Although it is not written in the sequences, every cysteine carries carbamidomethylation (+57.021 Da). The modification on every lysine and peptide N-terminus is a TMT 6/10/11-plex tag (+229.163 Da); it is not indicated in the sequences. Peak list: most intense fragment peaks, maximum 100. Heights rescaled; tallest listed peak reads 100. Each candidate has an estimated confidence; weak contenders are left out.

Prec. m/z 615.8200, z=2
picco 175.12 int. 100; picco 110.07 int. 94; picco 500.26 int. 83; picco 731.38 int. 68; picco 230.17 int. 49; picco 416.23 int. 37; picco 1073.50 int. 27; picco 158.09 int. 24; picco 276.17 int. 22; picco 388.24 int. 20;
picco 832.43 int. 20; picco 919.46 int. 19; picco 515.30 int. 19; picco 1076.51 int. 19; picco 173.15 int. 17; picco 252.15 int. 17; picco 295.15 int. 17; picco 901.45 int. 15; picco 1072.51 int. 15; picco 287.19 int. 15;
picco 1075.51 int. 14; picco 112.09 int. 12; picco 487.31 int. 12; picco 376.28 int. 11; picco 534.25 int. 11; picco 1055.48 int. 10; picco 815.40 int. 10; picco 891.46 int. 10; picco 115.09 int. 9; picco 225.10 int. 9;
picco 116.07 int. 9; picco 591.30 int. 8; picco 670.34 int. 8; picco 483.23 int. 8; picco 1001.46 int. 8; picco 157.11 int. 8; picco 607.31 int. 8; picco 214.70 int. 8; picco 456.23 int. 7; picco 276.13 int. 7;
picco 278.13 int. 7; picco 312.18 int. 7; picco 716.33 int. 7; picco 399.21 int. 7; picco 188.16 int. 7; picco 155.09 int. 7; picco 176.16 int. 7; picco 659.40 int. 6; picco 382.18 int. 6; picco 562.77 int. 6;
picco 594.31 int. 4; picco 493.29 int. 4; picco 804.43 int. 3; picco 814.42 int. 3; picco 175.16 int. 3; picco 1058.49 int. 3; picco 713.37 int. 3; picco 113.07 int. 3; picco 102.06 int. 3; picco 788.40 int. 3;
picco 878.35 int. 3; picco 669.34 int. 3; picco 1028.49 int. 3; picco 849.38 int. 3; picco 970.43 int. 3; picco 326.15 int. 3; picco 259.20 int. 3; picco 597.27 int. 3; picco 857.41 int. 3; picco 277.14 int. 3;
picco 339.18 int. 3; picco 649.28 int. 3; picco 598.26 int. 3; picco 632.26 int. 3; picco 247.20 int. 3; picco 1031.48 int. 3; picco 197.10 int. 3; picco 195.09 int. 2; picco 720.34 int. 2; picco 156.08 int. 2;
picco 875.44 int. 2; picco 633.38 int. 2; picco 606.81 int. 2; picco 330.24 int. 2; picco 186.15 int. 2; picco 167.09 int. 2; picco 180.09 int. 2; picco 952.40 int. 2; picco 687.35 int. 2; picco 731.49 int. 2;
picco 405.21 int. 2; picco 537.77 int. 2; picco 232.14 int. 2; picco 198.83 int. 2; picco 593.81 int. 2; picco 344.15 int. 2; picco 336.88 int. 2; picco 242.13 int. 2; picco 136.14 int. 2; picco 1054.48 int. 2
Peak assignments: y1 +R = 175.12; y2 +H = 312.18; y3 +S = 399.21; y4 +T = 500.26; y6 +TD = 716.33; y7 +V = 815.40; b1 +G = 287.19; b2 +E = 416.23; b3 +V = 515.30; b5 +TD = 731.38; b6 +T = 832.43; b7 +S = 919.46; y1-18 = 157.11; y1-17 = 158.09; y2-17 = 295.15; y3-17 = 382.18; y4-17 = 483.23; y5-18 = 597.27; y5-17 = 598.26; b5-18 = 713.37; b6-18 = 814.42; b7-18 = 901.45; a1 = 259.20; a2 = 388.24; a3 = 487.31; a6 = 804.43; a7 = 891.46; precursor-18^2+ = 606.81; precursor-17^2+ = 607.31; internal SH-28 = 197.10; internal SH = 225.10; internal TSH = 326.15; imm. E = 102.06; imm. H = 110.07; imm. R-17 = 112.09; intact tag = 230.17
Putative IDs:
  GEVTDTSHR (confidence 99%)
Theoretical neutral mass: 1229.6203 Da | Error: +4.2 ppm | Protein's organism: Mus musculus | Measured neutral mass: 1229.625 Da

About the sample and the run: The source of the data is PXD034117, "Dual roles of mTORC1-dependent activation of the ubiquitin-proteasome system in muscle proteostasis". The sample was taken from Mus musculus. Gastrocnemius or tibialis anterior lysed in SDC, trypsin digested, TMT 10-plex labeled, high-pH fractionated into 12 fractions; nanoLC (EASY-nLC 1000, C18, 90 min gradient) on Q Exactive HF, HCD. Digestion was done with trypsin. Which instrument? Q Exactive HF.